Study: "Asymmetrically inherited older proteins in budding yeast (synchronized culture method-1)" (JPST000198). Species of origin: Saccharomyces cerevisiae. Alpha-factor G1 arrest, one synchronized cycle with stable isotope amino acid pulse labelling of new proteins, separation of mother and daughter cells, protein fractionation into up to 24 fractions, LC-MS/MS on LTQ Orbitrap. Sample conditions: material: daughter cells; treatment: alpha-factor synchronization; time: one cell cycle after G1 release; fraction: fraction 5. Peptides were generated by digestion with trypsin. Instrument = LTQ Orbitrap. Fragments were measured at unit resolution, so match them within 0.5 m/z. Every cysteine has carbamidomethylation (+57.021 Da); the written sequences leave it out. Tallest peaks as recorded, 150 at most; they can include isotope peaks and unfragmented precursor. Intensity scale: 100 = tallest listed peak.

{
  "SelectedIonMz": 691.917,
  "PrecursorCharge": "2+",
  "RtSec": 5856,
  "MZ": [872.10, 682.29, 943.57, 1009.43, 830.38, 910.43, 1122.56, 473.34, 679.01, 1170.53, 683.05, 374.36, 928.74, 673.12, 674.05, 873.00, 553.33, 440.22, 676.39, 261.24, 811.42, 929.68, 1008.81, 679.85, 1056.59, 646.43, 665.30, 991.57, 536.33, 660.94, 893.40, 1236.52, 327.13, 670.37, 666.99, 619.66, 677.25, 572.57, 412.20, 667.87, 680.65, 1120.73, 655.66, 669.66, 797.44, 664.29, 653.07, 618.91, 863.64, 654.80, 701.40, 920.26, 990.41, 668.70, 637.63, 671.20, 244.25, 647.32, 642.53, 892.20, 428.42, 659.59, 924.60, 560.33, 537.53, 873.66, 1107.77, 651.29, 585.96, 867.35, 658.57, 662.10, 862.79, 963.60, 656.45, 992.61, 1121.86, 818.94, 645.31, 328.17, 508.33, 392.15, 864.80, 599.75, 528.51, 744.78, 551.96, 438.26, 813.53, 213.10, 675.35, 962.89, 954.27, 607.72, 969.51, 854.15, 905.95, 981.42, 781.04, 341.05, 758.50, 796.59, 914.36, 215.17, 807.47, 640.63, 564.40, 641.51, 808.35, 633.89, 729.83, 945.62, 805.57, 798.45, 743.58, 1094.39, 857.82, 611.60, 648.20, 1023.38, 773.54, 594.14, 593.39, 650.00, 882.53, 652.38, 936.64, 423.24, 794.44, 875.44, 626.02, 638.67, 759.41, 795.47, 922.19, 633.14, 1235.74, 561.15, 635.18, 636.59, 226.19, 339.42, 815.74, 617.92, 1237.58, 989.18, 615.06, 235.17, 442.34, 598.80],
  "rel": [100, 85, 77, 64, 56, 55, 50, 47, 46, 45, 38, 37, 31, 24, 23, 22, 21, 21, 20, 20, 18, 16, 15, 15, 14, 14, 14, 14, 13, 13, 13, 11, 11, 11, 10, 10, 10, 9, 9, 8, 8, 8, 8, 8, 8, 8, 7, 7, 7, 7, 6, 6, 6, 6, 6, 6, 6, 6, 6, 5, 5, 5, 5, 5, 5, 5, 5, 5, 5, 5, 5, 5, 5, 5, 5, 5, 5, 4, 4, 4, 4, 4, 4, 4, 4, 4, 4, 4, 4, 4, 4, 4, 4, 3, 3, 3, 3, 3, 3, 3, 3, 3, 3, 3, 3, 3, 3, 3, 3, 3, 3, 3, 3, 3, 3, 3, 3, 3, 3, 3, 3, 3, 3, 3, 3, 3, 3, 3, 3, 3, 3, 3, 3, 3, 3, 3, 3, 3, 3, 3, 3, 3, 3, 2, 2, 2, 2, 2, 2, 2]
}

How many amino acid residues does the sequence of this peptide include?
A total of 12 residues.

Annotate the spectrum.
y2: 261.24
y3: 374.36
y4: 473.34
y5: 572.57
y6: 701.40
y7: 830.38
y8: 943.57
y9: 1056.59
y10: 1170.53
b2: 213.10
b3: 327.13
b4: 440.22
b5: 553.33
b6: 682.29
b7: 811.42
b8: 910.43
b9: 1009.43
b10: 1122.56
b11: 1236.52
b4-NH3: 423.24
b5-NH3: 536.33
b6-NH3: 665.30
b8-NH3: 893.40
b9-H2O: 991.57
a4: 412.20
b11 isotope: 1237.58

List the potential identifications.
- LVNIIEEVVINK	99%

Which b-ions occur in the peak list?
b2, b3, b4, b5, b6, b7, b8, b9, b10 and b11.

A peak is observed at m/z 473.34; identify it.
Peak at m/z 473.34, assigned y4: the last 4 residues (VINK), charge 1+.

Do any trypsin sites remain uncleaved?
No site was missed.

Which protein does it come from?
Fructose-2,6-bisphosphatase (FBP26, P32604), residues 193 to 204.